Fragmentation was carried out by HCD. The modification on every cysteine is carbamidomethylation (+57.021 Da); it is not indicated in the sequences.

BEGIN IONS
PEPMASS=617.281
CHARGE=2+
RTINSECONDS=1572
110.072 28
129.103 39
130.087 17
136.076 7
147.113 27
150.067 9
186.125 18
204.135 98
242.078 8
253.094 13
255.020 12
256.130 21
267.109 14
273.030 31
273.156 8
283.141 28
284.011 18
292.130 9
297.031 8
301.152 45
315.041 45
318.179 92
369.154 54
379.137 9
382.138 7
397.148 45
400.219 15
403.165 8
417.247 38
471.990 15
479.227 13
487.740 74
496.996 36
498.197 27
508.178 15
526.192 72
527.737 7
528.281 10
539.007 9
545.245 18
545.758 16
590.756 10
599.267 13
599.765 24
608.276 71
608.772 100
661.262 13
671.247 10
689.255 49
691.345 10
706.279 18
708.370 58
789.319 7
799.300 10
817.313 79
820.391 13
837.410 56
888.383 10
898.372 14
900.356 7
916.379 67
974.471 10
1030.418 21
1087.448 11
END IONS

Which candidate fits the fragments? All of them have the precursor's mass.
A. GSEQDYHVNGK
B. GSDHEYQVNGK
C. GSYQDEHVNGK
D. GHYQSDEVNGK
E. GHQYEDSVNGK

B: GSDHEYQVNGK. b and y ions matched: 9 for A, 16 for B, 9 for C, 8 for D and 8 for E.

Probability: 99%
Explained peaks: imm. H = 110.072 | y1-H2O = 129.103 | y1-NH3 = 130.087 | imm. Y = 136.076 | y1 = 147.113 | y2-H2O = 186.125 | y2 = 204.135 | b3-H2O = 242.078 | internal-DH = 253.094 | internal-HE = 267.109 | y5++ = 273.156 | internal-YQ = 292.130 | y3-NH3 = 301.152 | y3 = 318.179 | a4 = 369.154 | b4-H2O = 379.137 | internal-DHE = 382.138 | b4 = 397.148 | y4-NH3 = 400.219 | y4 = 417.247 | y8-NH3++ = 479.227 | y8++ = 487.740 | a5 = 498.197 | b5-H2O = 508.178 | b5 = 526.192 | y5-NH3 = 528.281 | parent-H2O++ = 608.276 | parent-NH3++ = 608.772 | a6 = 661.262 | b6-H2O = 671.247 | b6 = 689.255 | y6-NH3 = 691.345 | y6 = 708.370 | a7 = 789.319 | b7-H2O = 799.300 | b7 = 817.313 | y7-NH3 = 820.391 | y7 = 837.410 | a8 = 888.383 | b8-H2O = 898.372 | b8 = 916.379 | y8 = 974.471 | b9 = 1030.418 | b10 = 1087.448